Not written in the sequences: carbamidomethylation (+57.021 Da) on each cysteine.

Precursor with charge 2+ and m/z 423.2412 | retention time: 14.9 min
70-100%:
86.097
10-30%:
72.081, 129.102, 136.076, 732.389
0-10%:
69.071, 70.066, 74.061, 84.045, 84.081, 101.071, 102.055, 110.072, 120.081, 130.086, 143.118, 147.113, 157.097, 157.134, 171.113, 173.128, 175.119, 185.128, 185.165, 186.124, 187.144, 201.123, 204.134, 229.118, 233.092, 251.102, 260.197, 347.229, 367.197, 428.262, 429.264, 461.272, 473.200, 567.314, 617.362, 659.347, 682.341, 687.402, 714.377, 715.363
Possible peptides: {"IN(deam)GVNSLK": "99%"}
PTMs: deamidation on N2; Precursor mass error: +2.9 ppm; Backbone bonds with an ion: 6 of 7; Species: Acetivibrio thermocellus; Residues the ladder does not order: G3-V4
Explained peaks: 72.081 -> imm(V); 84.081 -> imm(K-NH3); 86.097 -> imm(L/I); 129.102 -> y1-H2O; 130.086 -> y1-NH3; 147.113 -> y1; 157.097 -> int. GV; 201.123 -> a2; 229.118 -> b2; 260.197 -> y2; 347.229 -> y3; 367.197 -> b4-H2O; 461.272 -> y4; 617.362 -> y6; 682.341 -> b7-NH3; 714.377 -> y7-H2O; 715.363 -> y7-NH3; 732.389 -> y7

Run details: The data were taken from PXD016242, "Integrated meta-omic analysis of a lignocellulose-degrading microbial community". Experimental condition: organism: SEM1b microbial consortium (Ruminiclostridium thermocellum, Coprothermobacter proteolyticus, Methanothermobacter thermautotrophicus and others); material: cells from culture; medium: spruce cellulose medium; time: 38 h. The proteins had been digested by trypsin. The fragmentation method was HCD, and the measurements were made on Q Exactive.